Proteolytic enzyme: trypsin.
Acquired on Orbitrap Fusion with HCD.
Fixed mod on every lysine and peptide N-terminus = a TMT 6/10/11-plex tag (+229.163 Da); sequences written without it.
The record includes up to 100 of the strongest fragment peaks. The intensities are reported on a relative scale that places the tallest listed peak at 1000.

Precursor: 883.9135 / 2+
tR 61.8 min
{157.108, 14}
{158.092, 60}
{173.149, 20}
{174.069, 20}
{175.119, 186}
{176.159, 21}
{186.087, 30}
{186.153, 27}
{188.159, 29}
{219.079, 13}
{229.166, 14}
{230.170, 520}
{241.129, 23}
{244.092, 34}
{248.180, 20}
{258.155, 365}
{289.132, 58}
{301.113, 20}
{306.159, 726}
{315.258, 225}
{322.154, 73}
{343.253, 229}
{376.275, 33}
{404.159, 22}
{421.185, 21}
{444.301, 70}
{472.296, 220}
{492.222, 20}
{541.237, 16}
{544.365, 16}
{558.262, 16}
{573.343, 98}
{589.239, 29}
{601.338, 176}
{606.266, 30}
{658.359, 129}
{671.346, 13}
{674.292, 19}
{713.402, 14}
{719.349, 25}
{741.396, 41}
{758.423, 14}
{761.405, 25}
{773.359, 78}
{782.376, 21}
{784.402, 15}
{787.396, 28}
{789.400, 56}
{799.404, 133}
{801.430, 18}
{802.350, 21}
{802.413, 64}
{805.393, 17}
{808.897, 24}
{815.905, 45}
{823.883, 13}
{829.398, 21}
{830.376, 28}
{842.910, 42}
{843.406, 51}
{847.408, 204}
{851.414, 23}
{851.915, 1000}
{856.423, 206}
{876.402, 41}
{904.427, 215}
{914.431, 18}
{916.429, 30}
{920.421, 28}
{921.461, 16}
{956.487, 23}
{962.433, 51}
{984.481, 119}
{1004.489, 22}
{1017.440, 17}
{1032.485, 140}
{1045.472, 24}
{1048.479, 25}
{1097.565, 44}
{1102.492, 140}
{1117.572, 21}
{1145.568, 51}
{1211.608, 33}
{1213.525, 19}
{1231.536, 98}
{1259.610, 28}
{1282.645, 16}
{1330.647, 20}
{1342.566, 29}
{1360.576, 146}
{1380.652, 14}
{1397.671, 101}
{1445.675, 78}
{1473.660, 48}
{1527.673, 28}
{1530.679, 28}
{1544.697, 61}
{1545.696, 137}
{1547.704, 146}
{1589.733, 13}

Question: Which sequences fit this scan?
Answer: IEEGM(+15.99)DQINADMR
Probability: 0.99

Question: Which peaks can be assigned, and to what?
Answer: {"precursor-CH4SO++": 851.915, "y2": 306.159, "cleaved tag": 230.170, "b1": 343.253, "a1": 315.258, "b2": 472.296, "b6-CH4SO": 856.423, "y7": 847.408, "y1": 175.119, "b3": 601.338, "y12-CH4SO": 1360.576, "y10-CH4SO": 1102.492, "b4": 658.359, "b7-CH4SO": 984.481, "b11-CH4SO": 1397.671, "y11-CH4SO": 1231.536, "a3": 573.343, "a2": 444.301, "y1-NH3": 158.092, "y2-NH3": 289.132, "y8": 962.433, "b8-CH4SO": 1097.565, "b5-CH4SO": 741.396, "b9-CH4SO": 1211.608, "y5": 606.266, "y5-NH3": 589.239, "y7-NH3": 830.376, "b6": 920.421, "b7": 1048.479, "y6": 719.349, "y9-CH4SO": 1045.472, "y3-NH3": 404.159, "y3": 421.185, "y7-H2O": 829.398, "y4": 492.222, "int NAD": 301.113, "b5": 805.393, "b10-CH4SO": 1282.645, "y1-H2O": 157.108}

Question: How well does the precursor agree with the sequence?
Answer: The m/z should be 883.9162 in theory, so the error is -3.0 ppm.

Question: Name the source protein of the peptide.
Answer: Synaptosomal-associated protein 25 (Snap25, P36975), residues 67 to 79.